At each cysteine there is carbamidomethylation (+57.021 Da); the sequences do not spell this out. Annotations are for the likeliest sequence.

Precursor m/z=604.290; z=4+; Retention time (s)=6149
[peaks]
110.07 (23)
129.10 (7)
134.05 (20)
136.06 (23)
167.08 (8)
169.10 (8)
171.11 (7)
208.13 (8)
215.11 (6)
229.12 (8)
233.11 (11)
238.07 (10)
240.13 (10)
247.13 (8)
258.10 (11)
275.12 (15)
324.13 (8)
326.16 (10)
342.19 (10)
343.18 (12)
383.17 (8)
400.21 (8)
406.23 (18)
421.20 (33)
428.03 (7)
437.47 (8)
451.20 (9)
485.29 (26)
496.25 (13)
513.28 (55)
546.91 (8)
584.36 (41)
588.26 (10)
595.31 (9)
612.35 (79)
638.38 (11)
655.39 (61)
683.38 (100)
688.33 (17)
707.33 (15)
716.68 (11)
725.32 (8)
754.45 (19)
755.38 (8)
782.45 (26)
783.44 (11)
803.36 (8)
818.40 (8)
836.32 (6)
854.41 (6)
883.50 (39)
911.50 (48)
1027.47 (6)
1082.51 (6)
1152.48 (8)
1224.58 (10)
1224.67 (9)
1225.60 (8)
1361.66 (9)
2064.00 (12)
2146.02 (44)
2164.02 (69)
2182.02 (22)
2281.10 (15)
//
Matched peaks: 233.11 (y(2) +VD); 343.18 (b(3) +RGE); 513.28 (b(5) +GL); 612.35 (b(6) +V); 683.38 (b(7) +A); 342.19 (b(7)^2); 782.45 (b(8) +V); 911.50 (b(9) +E); 1361.66 (b(13)); 818.40 (b(15)^2 +HH); 2182.02 (b(21)); 2281.10 (b(22) +V); 1027.47 (y(20)-H2O^2); 383.17 (b(4)-NH3); 496.25 (b(5)-NH3); 595.31 (b(6)-NH3); 2164.02 (b(21)-H2O); 1082.51 (b(21)-H2O^2); 655.39 (a(7)); 883.50 (a(9)); 171.11 (internal GL); 229.12 (internal VE); 275.12 (internal HH); 588.26 (internal PTDHH); 110.07 (Imm-H)
Suggested sequence: RGEGLVAVEPTDHHHADGTTTVD (90%)
Elemental formula: C100H156N32O38
Bonds covered: 10 of 22
Measured neutral mass: 2413.131 Da
Termini: one end was not made by the enzyme
Order not fixed by the main ion series: R1-E3, G4-L5, P10-H13, A16-T21

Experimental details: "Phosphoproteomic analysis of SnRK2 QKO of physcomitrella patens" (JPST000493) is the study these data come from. The study looks for phosphoproteins that act downstream of SnRK2 protein kinases in abscisic acid (ABA) signalling in the moss Physcomitrella patens. Phosphoproteomes of a SnRK2 quadruple knockout mutant were measured by label-free LC-MS/MS, presumably alongside wild type. Recorded for this sample: organism: Physcomitrella patens. Digestion protease: trypsin. The mass spectrometer used for acquisition was TripleTOF 5600.